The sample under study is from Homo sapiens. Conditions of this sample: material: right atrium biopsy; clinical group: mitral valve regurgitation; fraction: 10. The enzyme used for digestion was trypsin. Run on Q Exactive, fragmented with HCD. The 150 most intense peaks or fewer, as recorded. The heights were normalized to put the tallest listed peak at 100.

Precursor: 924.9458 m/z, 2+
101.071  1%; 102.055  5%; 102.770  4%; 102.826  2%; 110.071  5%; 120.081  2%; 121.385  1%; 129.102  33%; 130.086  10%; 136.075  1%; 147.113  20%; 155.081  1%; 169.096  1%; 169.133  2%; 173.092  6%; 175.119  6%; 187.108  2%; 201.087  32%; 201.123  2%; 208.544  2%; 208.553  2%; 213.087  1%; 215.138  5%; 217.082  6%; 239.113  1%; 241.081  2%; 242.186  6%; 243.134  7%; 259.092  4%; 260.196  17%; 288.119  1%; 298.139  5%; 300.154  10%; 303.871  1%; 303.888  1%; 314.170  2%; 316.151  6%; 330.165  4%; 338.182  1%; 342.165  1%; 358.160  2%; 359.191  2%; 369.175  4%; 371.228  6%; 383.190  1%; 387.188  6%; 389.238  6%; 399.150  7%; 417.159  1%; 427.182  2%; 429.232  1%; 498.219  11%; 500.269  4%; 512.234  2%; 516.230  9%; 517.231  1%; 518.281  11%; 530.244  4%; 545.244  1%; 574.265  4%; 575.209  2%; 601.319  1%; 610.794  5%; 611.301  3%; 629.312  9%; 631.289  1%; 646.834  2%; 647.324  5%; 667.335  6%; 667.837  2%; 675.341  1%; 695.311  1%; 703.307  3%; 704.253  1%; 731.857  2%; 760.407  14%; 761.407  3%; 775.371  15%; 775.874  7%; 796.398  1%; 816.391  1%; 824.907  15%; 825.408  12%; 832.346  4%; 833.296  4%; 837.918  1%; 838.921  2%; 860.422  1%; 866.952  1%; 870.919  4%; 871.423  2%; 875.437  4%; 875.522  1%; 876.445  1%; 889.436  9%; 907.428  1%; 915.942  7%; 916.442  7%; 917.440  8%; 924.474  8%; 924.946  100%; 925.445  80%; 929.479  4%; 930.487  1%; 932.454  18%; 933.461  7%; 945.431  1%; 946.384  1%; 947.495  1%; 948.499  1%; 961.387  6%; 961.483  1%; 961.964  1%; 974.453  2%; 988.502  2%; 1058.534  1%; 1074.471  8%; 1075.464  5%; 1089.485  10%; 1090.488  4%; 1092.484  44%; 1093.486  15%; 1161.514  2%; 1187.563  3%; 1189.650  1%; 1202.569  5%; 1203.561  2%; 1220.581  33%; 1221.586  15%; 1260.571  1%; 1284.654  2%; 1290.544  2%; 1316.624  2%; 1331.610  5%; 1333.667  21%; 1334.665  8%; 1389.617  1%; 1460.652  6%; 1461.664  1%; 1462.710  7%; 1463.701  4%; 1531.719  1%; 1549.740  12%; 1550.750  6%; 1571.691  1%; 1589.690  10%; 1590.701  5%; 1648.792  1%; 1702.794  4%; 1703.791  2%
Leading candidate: AEVSELKC(cam)GDLEEELK
Match confidence: 0.99
Modified residues: carbamidomethylation on C8
Molecular formula: C77H129N19O31S
Calculated monoisotopic mass: 1847.8823 Da
Precursor mass error: -2.8 ppm
Intensity explained: 85%
Cleavages seen: 15 of 15
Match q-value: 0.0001
Species: Homo sapiens
Neutral mass: 1847.877 Da
Order taken from the database: none
What each peak is: [(147.113, "y1"), (260.196, "y2"), (389.238, "y3"), (518.281, "y4"), (647.324, "y5"), (760.407, "y6"), (875.437, "y7"), (932.454, "y8"), (1092.484, "y9"), (1220.581, "y10"), (610.794, "y10++"), (1333.667, "y11"), (667.335, "y11++"), (1462.710, "y12"), (731.857, "y12++"), (1549.740, "y13"), (775.371, "y13++"), (824.907, "y14++"), (889.436, "y15++"), (201.087, "b2"), (300.154, "b3"), (387.188, "b4"), (516.230, "b5"), (629.312, "b6"), (917.440, "b8"), (974.453, "b9"), (1089.485, "b10"), (545.244, "b10++"), (1202.569, "b11"), (1331.610, "b12"), (1460.652, "b13"), (1589.690, "b14"), (1702.794, "b15"), (129.102, "y1-H2O"), (130.086, "y1-NH3"), (242.186, "y2-H2O"), (371.228, "y3-H2O"), (500.269, "y4-H2O"), (1074.471, "y9-H2O"), (1531.719, "y13-H2O"), (816.391, "y14-NH3++"), (369.175, "b4-H2O"), (498.219, "b5-H2O"), (1571.691, "b14-H2O"), (173.092, "a2"), (359.191, "a4"), (601.319, "a6"), (915.942, "parent-H2O++"), (924.946, "parent++"), (169.096, "int. VS-H2O"), (187.108, "int. VS"), (215.138, "int. EL-CO"), (217.082, "int. SE"), (241.081, "int. EE-H2O"), (243.134, "int. EL"), (259.092, "int. EE"), (298.139, "int. EVS-H2O"), (316.151, "int. EVS"), (330.165, "int. SEL"), (358.160, "int. DLE"), (429.232, "int. VSEL"), (102.055, "E immonium"), (517.231, "b5 13C"), (611.301, "y10++ 13C"), (667.837, "y11++ 13C"), (761.407, "y6 13C"), (775.874, "y13++ 13C"), (825.408, "y14++ 13C"), (876.445, "y7 13C"), (916.442, "parent-H2O++ 13C"), (925.445, "parent++ 13C"), (933.461, "y8 13C"), (1090.488, "b10 13C"), (1093.486, "y9 13C"), (1221.586, "y10 13C"), (1334.665, "y11 13C"), (1461.664, "b13 13C"), (1463.701, "y12 13C"), (1550.750, "y13 13C"), (1590.701, "b14 13C"), (1703.791, "b15 13C")]